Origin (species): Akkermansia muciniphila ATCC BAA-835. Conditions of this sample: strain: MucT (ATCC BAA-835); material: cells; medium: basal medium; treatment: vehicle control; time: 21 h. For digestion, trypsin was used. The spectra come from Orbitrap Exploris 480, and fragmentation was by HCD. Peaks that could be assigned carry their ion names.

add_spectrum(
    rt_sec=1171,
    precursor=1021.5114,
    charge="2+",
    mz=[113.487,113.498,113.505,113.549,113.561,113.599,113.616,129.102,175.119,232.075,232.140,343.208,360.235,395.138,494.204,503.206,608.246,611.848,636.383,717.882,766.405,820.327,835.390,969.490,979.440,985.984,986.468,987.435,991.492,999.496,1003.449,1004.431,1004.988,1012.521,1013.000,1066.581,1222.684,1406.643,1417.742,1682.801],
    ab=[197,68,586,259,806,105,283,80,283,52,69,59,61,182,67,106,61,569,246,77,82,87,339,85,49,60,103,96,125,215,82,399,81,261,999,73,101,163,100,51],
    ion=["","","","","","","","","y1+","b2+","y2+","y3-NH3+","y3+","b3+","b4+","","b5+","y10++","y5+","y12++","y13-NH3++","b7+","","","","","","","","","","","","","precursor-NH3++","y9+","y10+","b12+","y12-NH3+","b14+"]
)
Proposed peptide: C[Propionamide]GYVNPDRTTVEYIKGR
Confidence in the match: 75%
Competing matches: other, 25%
Neutral mass: 2041.008 Da